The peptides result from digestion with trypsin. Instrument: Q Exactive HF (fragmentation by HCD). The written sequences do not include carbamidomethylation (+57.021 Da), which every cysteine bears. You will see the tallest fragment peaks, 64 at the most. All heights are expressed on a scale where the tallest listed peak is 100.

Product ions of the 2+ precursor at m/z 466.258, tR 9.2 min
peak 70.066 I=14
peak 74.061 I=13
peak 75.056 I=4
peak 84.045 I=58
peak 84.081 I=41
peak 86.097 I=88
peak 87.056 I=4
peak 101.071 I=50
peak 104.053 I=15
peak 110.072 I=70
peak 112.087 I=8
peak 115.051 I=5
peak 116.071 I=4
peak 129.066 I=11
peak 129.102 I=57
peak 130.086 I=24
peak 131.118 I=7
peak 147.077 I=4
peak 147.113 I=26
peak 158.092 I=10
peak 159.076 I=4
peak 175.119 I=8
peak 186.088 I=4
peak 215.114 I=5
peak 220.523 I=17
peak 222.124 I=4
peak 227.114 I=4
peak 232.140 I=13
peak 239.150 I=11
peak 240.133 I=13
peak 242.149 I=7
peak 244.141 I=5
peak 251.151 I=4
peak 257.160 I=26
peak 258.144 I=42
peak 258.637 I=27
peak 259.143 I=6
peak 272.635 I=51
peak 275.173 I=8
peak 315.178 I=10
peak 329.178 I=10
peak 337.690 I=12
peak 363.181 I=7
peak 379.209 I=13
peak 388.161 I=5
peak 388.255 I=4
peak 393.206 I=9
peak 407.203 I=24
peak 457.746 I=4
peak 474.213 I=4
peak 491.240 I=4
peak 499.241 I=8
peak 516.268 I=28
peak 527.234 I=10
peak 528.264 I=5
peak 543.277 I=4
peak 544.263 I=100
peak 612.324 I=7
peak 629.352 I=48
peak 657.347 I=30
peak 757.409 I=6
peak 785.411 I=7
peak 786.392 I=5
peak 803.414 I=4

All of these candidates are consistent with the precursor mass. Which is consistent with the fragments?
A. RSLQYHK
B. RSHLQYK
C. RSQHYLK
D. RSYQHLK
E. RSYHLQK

Final answer: E, RSYHLQK. Count of matched b and y ions: 4 for A, 4 for B, 4 for C, 5 for D and 11 for E.

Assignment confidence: good
Assignments: 84.045 Imm-Q-NH3, 84.081 Imm-K-NH3, 86.097 Imm-L/I, 101.071 Imm-Q, 110.072 Imm-H, 112.087 Imm-R-NH3, 129.102 y1-H2O, 130.086 y1-NH3, 147.113 y1, 227.114 b2-NH3, 242.149 LQ internal, 244.141 b2, 251.151 HL internal, 257.160 y2-H2O, 258.144 y2-NH3, 272.635 b4 2+, 275.173 y2, 329.178 b5 2+, 379.209 a3, 388.161 SYH internal, 388.255 y3, 393.206 b6 2+, 407.203 b3, 457.746 precursor-NH3 2+, 516.268 a4, 527.234 b4-NH3, 544.263 b4, 629.352 a5, 657.347 b5, 757.409 a6, 785.411 b6